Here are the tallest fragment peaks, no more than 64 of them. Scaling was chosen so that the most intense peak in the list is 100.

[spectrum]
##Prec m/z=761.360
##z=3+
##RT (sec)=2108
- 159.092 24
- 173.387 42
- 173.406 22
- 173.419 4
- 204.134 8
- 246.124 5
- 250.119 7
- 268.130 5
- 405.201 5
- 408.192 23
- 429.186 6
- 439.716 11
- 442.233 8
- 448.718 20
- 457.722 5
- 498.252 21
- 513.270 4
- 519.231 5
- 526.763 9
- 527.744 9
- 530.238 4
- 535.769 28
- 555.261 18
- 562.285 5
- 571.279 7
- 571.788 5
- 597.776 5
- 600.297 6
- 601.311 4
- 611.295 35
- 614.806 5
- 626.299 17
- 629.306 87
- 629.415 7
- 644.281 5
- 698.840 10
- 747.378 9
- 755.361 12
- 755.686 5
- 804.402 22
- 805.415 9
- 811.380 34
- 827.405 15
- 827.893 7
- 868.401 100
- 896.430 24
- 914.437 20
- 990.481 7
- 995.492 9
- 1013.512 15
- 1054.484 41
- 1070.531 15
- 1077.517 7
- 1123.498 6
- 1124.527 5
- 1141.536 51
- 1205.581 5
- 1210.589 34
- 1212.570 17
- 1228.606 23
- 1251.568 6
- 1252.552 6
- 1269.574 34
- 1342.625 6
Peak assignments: y2+ (204.134), y4+ (408.192), y5+ (555.261), y6+ (626.299), y8+ (811.380), y9+ (868.401), y10+ (1054.484), y10++ (527.744), y13+ (1269.574), b4+ (429.186), b5+ (530.238), b6+ (629.306), b8+ (827.405), b9+ (914.437), b9++ (457.722), b10+ (1013.512), b11+ (1070.531), b11++ (535.769), b12++ (571.279), b13+ (1228.606), b13++ (614.806), y8-CH4SO+ (747.378), y9-CH4SO+ (804.402), y10-CH4SO+ (990.481), y10-NH3++ (519.231), y11-CH4SO+ (1077.517), y11-H2O+ (1123.498), y12-H2O++ (597.776), y13-CH4SO+ (1205.581), y13-H2O+ (1251.568), y13-NH3+ (1252.552), b6-H2O+ (611.295), b8-H2O++ (405.201), b9-H2O+ (896.430), b9-H2O++ (448.718), b10-H2O+ (995.492), b10-H2O++ (498.252), b11-H2O++ (526.763), b12-H2O++ (562.285), b13-H2O+ (1210.589), b14-H2O++ (698.840), a6+ (601.311), precursor-H2O+++ (755.361), precursor-NH3+++ (755.686), precursor++ (1141.536), int PTSVG (442.233), int PTSVGA (513.270), immonium W (159.092)
Assignment: HGYATVPTSVGASWGGQAFGM[Oxidation]GK
Match confidence: 99%
PTMs: oxidation on M21
Elemental formula: C101H148N28O31S
Matched intensity: 84%
Cleavages seen: 15 of 22
Precursor neutral mass: 2281.058 Da

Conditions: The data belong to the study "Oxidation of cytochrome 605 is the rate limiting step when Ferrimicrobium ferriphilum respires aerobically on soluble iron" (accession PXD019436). The biological source of the sample is Ferrimicrobium acidiphilum DSM 19497. Experimental condition: run type: fraction series; strain: DSM 19497; material: cells; fraction: basic reverse phase fraction 02. The protein sample was treated with trypsin for digestion. Fragment spectra were generated by HCD and measured on Orbitrap Fusion.